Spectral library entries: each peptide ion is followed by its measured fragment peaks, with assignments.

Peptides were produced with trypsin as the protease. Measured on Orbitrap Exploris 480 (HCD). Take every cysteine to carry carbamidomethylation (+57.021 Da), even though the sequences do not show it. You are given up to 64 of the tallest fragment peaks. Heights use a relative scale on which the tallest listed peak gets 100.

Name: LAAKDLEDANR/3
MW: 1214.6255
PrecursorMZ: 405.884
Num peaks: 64
102.055 8 immonium E
115.086 5 internal AA-CO
120.081 8
127.087 2
129.102 100
130.087 2
136.076 8
143.082 4 internal AA
147.113 2
157.134 46 a2
175.119 8 y1
183.113 2
185.129 21 b2
200.139 17 internal AK
226.119 3
238.117 2 y4^2
244.129 3 internal KD
271.177 2 internal AAK
272.131 4
289.161 9 y2
292.692 4
315.165 6 internal AKD
357.214 4 internal KDL
360.199 29 y3
385.211 2
386.205 12 internal AAKD
400.257 4
400.575 4
428.252 3 internal AKDL
458.198 2 y4-NH3
471.293 4 a5
471.739 5 y8-H2O^2
472.226 7 y8-NH3^2
475.227 43 y4
475.315 2
480.652 2
480.741 44 y8^2
488.282 3
499.289 9 b5
507.249 5
516.260 50 y9^2
529.297 3
534.260 2
535.820 2
542.774 9 y10-H2O^2
544.826 4
551.778 82 y10^2
557.290 4
584.385 2
586.260 4 y5-H2O
600.336 3
604.269 29 y5
612.373 4 b6
628.333 3
647.368 2
664.304 2
672.326 4
717.195 2
717.353 26 y6
743.362 5
814.368 7 y7-H2O
815.361 5 y7-NH3
832.379 78 y7
960.471 7 y8
Conf.: 99%